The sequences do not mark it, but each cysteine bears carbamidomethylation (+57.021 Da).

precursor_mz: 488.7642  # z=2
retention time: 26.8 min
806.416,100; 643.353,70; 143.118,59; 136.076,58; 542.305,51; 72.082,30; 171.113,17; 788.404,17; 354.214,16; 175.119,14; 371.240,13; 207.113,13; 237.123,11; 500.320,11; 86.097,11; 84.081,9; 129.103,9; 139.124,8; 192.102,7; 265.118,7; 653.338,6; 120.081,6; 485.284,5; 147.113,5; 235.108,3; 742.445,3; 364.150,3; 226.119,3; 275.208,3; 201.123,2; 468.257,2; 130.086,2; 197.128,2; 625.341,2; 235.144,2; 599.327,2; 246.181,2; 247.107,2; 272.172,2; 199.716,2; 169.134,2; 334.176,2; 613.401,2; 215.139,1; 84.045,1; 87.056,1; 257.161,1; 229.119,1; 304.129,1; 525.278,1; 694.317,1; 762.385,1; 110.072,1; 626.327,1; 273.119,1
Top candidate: AVYTGNPVR, 0.99
Chemical formula: C43H69N13O13
Theoretical neutral mass: 975.5138 Da
Precursor mass error: +0.1 ppm
Intensity explained: 80%
Bonds covered: 6 of 8
Precursor neutral mass: 975.514 Da
Labelled peaks:
175.119: y1
371.240: y3
485.284: y4
542.305: y5
643.353: y6
806.416: y7
171.113: b2
334.176: b3
257.161: y2-NH3
354.214: y3-NH3
468.257: y4-NH3
525.278: y5-NH3
625.341: y6-H2O
626.327: y6-NH3
788.404: y7-H2O
143.118: a2
169.134: int(PV-CO)
197.128: int(PV)
237.123: int(YT-CO)
247.107: int(YT-H2O)
265.118: int(YT)
273.119: int(TGN)
72.082: V immonium
87.056: N immonium
136.076: Y immonium

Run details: Sample details: organism: Treponema phagedenis; material: cell pellet. Digestion enzyme: trypsin. The instrument in this experiment was Q Exactive.